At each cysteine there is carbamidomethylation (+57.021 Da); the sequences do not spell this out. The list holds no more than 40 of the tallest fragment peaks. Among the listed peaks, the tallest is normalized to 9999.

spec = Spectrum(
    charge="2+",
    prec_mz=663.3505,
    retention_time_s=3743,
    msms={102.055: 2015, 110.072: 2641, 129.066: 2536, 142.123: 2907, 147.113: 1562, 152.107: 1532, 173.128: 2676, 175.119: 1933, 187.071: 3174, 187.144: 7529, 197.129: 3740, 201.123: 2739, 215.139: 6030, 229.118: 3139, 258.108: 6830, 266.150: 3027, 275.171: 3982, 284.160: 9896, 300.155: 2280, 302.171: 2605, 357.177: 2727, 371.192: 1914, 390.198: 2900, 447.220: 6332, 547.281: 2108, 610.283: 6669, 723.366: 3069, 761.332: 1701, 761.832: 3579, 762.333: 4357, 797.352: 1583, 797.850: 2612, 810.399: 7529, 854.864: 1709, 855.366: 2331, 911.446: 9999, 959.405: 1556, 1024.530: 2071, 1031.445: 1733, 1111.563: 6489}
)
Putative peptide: LTSLTSLYGDGAK, very high
Mods: none; Chemical formula: C58H96N14O21; Calculated monoisotopic mass: 1324.6874 Da; Bonds covered: 10 of 12; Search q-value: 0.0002; Neutral mass: 1324.686 Da
Assigned peaks: 147.113 = y1, 275.171 = y3, 390.198 = y4, 447.220 = y5, 610.283 = y6, 723.366 = y7, 810.399 = y8, 911.446 = y9, 1024.530 = y10, 1111.563 = y11, 215.139 = b2, 302.171 = b3, 201.123 = y2-NH3, 547.281 = y11-H2O^2+, 197.129 = b2-H2O, 284.160 = b3-H2O, 187.144 = a2, 129.066 = internal GA

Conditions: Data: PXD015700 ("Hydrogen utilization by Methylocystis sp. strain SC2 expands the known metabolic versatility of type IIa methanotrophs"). Sample from Methylocystis hydrogenophila. The study tests whether the type IIa methanotroph Methylocystis sp. strain SC2 can use hydrogen together with methane to raise biomass and protein yield. Cultures were grown at different CH4/O2 ratios with or without added H2, and their proteomes were compared by label-free proteomics. Cleavage enzyme: trypsin. Run on Q Exactive.